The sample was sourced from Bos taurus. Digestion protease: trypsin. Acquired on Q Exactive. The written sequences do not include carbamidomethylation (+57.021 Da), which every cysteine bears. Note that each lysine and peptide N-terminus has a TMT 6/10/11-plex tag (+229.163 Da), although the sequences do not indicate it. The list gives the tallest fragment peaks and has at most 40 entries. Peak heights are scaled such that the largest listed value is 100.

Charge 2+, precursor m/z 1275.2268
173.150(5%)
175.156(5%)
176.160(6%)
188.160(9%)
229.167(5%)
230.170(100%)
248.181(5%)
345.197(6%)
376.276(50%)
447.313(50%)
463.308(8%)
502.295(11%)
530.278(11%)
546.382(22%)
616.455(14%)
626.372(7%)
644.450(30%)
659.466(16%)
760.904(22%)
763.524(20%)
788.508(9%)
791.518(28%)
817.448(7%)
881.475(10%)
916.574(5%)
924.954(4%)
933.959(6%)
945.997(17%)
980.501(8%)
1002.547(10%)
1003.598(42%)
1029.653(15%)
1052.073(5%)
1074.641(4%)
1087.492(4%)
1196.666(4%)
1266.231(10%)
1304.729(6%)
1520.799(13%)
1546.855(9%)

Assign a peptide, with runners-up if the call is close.
GKFPDATETDLQELVAK
Assignment confidence: 0.99

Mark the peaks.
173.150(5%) ?
175.156(5%) ?
176.160(6%) ?
188.160(9%) ?
229.167(5%) ?
230.170(100%) tag ion
248.181(5%) ?
345.197(6%) ?
376.276(50%) y1
447.313(50%) y2
463.308(8%) ?
502.295(11%) ?
530.278(11%) ?
546.382(22%) y3
616.455(14%) a2
626.372(7%) ?
644.450(30%) b2
659.466(16%) y4
760.904(22%) b10++
763.524(20%) a3
788.508(9%) y5
791.518(28%) b3
817.448(7%) b11++
881.475(10%) b12++
916.574(5%) y6
924.954(4%) ?
933.959(6%) ?
945.997(17%) b13++
980.501(8%) ?
1002.547(10%) b14++
1003.598(42%) b5
1029.653(15%) y7
1052.073(5%) b15++
1074.641(4%) b6
1087.492(4%) ?
1196.666(4%) ?
1266.231(10%) precursor-H2O++
1304.729(6%) b8
1520.799(13%) b10
1546.855(9%) y12

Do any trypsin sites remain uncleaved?
The number of missed sites is 1: after K2.

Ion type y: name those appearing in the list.
y1, y2, y3, y4, y5, y6, y7 and y12.

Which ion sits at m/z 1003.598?
m/z 1003.598 is due to b5, that is, the first 5 residues (GKFPD), charge 1+.